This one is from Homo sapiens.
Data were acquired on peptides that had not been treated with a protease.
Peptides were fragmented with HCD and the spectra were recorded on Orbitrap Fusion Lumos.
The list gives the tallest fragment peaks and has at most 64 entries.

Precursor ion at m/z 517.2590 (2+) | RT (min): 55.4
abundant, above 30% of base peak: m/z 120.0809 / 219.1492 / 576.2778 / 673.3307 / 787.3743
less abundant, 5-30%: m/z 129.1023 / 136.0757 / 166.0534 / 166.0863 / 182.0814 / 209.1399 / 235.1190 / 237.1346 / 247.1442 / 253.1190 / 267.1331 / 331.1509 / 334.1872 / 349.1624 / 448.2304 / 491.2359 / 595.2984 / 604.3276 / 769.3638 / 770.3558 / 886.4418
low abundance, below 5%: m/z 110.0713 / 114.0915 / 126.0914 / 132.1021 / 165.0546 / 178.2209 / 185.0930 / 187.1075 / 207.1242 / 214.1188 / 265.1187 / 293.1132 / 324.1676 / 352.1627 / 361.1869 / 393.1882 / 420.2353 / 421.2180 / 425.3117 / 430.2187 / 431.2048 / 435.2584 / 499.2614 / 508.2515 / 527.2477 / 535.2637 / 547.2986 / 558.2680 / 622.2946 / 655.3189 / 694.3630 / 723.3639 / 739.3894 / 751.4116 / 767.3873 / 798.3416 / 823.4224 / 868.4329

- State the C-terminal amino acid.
  F, that is, phenylalanine.

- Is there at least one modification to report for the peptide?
  No reportable modification.

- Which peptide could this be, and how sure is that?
  FVNPHVSSF
Confidence in the match: very strong, 99%

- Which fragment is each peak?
  110.0713  immonium H
120.0809  immonium F
166.0863  y1
187.1075  int VS
207.1242  int PH-CO
209.1399  int HV-CO
214.1188  int VN
219.1492  a2
235.1190  int PH
237.1346  int HV
247.1442  b2
253.1190  y2
324.1676  int HVS
334.1872  int PHV
349.1624  int NPH
361.1869  b3
421.2180  int PHVS
448.2304  int VNPH
508.2515  parent-H2O^2
558.2680  y5-H2O
576.2778  y5
595.2984  b5
655.3189  y6-H2O
673.3307  y6
694.3630  b6
769.3638  y7-H2O
787.3743  y7
868.4329  b8
886.4418  y8

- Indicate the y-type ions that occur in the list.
  y1, y2, y5, y6, y7 and y8.

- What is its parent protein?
  Serine/threonine-protein kinase VRK3 (VRK3, Q8IV63), residues 37 to 45.

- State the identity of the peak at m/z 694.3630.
  m/z 694.3630 represents b6, namely the first 6 residues (FVNPHV), charge 1+.